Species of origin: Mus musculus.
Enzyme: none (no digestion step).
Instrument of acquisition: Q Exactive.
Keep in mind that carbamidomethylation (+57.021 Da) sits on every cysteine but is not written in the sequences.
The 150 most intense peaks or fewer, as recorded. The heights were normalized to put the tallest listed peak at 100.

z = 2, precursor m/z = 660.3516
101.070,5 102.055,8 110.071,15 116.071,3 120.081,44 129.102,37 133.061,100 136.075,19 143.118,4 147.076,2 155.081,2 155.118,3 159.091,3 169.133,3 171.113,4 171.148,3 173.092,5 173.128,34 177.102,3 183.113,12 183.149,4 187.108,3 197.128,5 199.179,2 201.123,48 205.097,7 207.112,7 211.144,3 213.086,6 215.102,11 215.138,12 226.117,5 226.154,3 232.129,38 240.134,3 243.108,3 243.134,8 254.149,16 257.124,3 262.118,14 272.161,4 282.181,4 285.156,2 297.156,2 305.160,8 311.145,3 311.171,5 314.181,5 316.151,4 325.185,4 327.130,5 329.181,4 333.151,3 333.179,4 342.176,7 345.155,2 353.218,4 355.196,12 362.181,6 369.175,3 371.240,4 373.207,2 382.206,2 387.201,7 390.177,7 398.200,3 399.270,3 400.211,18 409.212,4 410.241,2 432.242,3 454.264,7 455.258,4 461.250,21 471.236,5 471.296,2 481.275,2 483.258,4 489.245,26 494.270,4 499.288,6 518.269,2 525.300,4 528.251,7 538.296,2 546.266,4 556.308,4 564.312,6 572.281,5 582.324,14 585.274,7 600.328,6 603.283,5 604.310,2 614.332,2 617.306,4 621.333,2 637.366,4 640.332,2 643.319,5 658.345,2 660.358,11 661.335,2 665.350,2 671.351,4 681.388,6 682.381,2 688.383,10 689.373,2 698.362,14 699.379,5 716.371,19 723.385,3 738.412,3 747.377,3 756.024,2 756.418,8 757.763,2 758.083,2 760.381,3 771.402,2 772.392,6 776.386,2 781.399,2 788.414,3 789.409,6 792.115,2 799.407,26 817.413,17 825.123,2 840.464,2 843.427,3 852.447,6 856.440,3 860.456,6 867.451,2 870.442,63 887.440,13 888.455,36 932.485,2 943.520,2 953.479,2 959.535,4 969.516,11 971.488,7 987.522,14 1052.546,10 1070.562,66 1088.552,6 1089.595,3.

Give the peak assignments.
y1 +N: 133.06
y2 +V: 232.13
y3 +T: 333.18
y4 +V: 432.24
b2 +FG: 205.10
b3 +G: 262.12
b4 +A: 333.15
b5 +G: 390.18
b6 +V: 489.25
b7 +G: 546.27
b8 +G: 603.28
b9 +I: 716.37
b10 +T: 817.41
b11 +A: 888.46
b12 +V: 987.52
y2-NH3: 215.10
y3-NH3: 316.15
y8-H2O: 756.42
b6-H2O: 471.24
b7-H2O: 528.25
b8-H2O: 585.27
b9-H2O: 698.36
b10-H2O: 799.41
b11-H2O: 870.44
b12-H2O: 969.52
b13-H2O: 1070.56
a2: 177.10
a4: 305.16
a5: 362.18
a6: 461.25
a7: 518.27
a11: 860.46
a12: 959.54
int. GI-CO: 143.12
int. TA-H2O: 155.08
int. GI: 171.11
int. TA: 173.09
int. VT-CO: 173.13
int. VT-H2O: 183.11
int. IT-H2O: 197.13
int. VT: 201.12
int. IT: 215.14
int. GGAG: 243.11
int. GIT-H2O: 254.15
int. GIT: 272.16
int. GAGV: 285.16
int. GGIT: 329.18
int. TAVT: 373.21
immonium F: 120.08

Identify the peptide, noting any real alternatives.
FGGAGVGGITAVTVN (very strong, 99%)

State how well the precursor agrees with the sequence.
m/z calculated: 660.3513. Resulting error: +0.4 ppm.

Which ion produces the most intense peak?
The signal at m/z 133.061 corresponds to y1, namely the last residue (N), charge 1+.

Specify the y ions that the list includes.
y1, y2, y3 and y4.

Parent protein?
Keratin, type II cytoskeletal 8 (Krt8, P11679), residues 61 to 75.